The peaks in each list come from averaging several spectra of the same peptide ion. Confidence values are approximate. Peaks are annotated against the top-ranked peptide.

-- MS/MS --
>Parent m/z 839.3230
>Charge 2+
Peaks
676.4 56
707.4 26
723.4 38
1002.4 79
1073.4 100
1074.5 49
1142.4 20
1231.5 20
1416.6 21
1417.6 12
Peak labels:
- 676.4: y7
- 1002.4: b9
- 1073.4: b10
- 1074.5: b10 M+1
- 1142.4: b11-H2O
- 1231.5: b12
- 1416.6: b14
- 1417.6: b14 M+1
Leading candidate: SHSSSSSVY[Phospho]ASANAEN (long shot) or SHSSSSS[Phospho]VYASANAEN (long shot) or SHSSSS[Phospho]SVYASANAEN (long shot) or SHSSS[Phospho]SSVYASANAEN (long shot)
These differ only in where the modification sits.

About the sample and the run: The material is from Plasmodium falciparum. Fragment ions were generated by CID. Fragments were measured at unit resolution, so match them within 0.5 m/z.